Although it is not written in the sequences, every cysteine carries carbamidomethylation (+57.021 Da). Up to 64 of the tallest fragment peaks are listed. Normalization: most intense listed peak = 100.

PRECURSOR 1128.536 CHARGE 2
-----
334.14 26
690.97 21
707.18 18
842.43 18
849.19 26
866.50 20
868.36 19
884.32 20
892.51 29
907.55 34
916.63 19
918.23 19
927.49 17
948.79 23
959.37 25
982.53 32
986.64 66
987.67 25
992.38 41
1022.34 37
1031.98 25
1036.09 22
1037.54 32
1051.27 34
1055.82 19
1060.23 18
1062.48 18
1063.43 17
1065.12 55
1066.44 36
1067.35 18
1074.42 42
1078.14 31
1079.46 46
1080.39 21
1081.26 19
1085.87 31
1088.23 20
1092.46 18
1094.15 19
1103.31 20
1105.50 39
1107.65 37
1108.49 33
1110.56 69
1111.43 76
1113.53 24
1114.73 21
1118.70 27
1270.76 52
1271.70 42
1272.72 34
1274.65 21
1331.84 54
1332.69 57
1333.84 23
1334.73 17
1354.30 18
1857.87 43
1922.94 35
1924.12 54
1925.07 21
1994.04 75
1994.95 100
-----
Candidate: NVSVSPIDIGCQPGAEANIAPM[Oxidation]
Match confidence: 0.70
Lower-ranked matches: none
Measured neutral mass: 2255.057 Da
Annotated peaks:
* 334.14 = y3+
* 907.55 = b9-H2O+
* 982.53 = b10+
* 986.64 = y10+
* 987.67 = y10+ isotope
* 1270.76 = b12+
* 1271.70 = b12+ isotope
* 1274.65 = y12+
* 1331.84 = y13+
* 1922.94 = b19+
* 1994.04 = b20+
* 1994.95 = b20+ isotope

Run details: Sample source (organism): Homo sapiens. The sample: strain: HEK293T; material: nuclear extract; extract: Strep-Tactin pull-down. Peptides were generated by digestion with trypsin. Setup: Orbitrap Fusion Lumos, CID. Expect fragment mass errors of up to 0.5 m/z.